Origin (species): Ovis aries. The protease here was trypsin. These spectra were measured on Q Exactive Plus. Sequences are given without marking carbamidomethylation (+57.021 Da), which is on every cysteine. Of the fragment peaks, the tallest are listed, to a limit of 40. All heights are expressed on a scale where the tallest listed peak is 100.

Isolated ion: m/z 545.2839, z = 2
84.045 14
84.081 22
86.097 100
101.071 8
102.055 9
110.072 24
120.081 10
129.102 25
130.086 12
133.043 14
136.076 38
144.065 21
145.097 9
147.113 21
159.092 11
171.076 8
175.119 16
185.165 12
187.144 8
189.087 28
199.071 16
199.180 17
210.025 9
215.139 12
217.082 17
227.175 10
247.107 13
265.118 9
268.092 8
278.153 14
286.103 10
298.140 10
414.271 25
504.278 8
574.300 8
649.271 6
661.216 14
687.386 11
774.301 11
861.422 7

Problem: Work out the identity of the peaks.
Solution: Imm-L/I = 86.097, a(2) = 189.087, y(4) = 414.271, y(1)-H2O = 129.102, Imm-K-NH3 = 84.081, y(1) = 147.113, b(2) = 217.082, b(2)-H2O = 199.071, Imm-C(cam) = 133.043, y(1)-NH3 = 130.086, y(6) = 687.386, b(3)-H2O = 286.103, y(5) = 574.300

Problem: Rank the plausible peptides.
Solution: DTSVICPGIK
Assignment confidence: 99%
Close rivals: none close

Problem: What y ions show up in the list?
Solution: y1, y4, y5 and y6.

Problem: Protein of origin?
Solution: Annexin (JEQ12_013049, A0A835ZK79), residues 318 to 327; it is shared, with other genes numbering 1.

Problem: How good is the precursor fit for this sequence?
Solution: Since the calculated m/z is 545.2841, the error works out to -0.3 ppm.